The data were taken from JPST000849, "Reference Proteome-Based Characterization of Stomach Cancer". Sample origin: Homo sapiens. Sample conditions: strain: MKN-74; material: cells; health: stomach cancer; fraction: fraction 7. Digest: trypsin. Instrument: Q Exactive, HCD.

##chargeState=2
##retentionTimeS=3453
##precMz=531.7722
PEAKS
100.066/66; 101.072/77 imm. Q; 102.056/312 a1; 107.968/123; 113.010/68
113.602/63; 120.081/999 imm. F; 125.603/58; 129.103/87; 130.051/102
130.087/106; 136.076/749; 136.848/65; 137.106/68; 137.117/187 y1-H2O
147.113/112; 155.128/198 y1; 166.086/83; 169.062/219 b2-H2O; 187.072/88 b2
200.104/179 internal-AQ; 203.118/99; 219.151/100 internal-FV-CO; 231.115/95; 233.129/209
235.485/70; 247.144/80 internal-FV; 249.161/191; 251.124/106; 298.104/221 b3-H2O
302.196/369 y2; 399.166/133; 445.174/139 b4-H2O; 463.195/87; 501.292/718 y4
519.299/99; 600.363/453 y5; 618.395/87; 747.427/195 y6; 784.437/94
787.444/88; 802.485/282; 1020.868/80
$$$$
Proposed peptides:
* EGEFVAQFK[Label:13C(6)15N(2)]: high
PTMs: a heavy SILAC label on K9; Species: Homo sapiens; Measured neutral mass: 1061.530 Da